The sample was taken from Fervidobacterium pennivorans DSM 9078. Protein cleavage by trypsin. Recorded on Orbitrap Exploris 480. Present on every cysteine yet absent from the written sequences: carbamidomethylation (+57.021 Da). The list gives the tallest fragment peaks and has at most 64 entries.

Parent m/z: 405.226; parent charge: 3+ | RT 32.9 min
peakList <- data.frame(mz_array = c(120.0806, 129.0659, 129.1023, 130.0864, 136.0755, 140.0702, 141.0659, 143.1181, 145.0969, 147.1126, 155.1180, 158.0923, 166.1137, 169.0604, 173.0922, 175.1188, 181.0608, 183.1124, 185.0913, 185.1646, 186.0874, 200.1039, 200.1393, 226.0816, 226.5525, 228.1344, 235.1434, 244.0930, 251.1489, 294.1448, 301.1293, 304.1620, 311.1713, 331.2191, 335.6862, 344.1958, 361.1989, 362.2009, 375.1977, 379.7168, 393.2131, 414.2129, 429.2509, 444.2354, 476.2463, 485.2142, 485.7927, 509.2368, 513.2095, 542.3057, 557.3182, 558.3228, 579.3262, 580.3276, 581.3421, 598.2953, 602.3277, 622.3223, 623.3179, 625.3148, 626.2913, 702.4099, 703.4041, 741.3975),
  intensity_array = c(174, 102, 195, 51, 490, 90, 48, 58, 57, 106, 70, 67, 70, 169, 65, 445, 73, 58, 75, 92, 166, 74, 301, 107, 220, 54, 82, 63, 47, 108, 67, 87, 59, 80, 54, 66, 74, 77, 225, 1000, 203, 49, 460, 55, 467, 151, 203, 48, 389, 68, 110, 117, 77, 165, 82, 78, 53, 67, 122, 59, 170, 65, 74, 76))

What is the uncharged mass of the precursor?
A neutral mass of 1212.656 Da follows from (m/z − 1.00728) × 3.

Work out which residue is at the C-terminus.
Arginine, written R.

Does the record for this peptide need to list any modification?
Negative.

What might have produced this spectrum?
ENLVAQVERR (0.99)

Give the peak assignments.
- y(1) +R, 175.1188
- y(2) +R, 331.2191
- y(2)++, 166.1137
- y(5)++ +QVE, 344.1958
- y(6)++ +A, 379.7168
- y(7)++ +V, 429.2509
- y(8)++ +L, 485.7927
- b(2) +EN, 244.0930
- y(1)-NH3, 158.0923
- y(4)-NH3, 542.3057
- y(5)-NH3++, 335.6862
- y(6)-NH3, 741.3975
- b(2)-H2O, 226.0816

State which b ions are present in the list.
b2.

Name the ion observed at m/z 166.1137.
The peak at m/z 166.1137 is y(2)++: the last 2 residues (RR), charge 2+.